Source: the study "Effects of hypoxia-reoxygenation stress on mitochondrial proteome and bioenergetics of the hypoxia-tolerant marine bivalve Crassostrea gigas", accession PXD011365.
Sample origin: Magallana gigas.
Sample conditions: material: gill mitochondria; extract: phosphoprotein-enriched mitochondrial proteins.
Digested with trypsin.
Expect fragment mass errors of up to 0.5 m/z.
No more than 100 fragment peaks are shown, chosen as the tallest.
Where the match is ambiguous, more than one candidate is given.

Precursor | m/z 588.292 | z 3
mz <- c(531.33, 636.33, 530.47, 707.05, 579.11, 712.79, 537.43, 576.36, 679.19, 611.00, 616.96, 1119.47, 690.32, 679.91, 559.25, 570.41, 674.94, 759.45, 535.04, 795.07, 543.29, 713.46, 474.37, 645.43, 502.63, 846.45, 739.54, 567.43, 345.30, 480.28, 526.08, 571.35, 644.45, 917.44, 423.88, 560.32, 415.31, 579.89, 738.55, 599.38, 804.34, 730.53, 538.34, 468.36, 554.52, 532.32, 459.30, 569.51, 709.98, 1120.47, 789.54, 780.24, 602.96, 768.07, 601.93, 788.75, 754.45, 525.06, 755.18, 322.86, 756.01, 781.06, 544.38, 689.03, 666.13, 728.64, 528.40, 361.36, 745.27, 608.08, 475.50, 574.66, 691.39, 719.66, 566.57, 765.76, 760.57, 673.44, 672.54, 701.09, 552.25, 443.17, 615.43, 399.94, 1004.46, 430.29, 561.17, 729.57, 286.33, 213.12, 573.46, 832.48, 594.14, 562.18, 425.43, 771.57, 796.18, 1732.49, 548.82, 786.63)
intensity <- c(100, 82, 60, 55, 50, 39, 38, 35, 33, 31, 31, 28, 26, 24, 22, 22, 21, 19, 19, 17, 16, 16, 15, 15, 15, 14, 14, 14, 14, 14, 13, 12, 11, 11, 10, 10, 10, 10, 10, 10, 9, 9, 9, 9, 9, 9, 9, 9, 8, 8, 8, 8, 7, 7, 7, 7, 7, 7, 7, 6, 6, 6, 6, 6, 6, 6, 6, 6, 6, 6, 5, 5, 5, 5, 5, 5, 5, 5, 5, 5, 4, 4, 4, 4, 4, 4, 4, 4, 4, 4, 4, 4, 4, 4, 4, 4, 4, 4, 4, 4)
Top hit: GDIEQFNLSDIGEGIR (confidence 0.99)
Modifications: none | Formula: C75H119N21O28 | Theoretical neutral mass: 1761.8533 Da | Matched intensity: 49% | Bonds covered: 13 of 15
Matched peaks: 286.33: b(3), 322.86: y(6)^2+, 345.30: y(3), 415.31: b(4), 423.88: y(8)^2+, 459.30: b(8)^2+, 474.37: y(4), 475.50: y(4) 13C, 480.28: y(9)^2+, 502.63: b(9)^2+, 528.40: y(10)-H2O^2+, 531.33: y(5), 532.32: y(5) 13C, 537.43: y(10)^2+, 543.29: b(5), 544.38: b(5) 13C, 601.93: y(11)-H2O^2+, 611.00: y(11)^2+, 616.96: b(11)^2+, 636.33: b(12)-H2O^2+, 644.45: y(6), 645.43: b(12)^2+, 674.94: y(12)^2+, 690.32: b(6), 691.39: b(6) 13C, 709.98: b(13)^2+, 730.53: y(13)-H2O^2+, 738.55: b(14)^2+, 739.54: y(13)^2+, 759.45: y(7), 760.57: y(7) 13C, 795.07: b(15)^2+, 804.34: b(7), 846.45: y(8), 917.44: b(8), 1004.46: b(9), 1119.47: b(10), 1120.47: b(10) 13C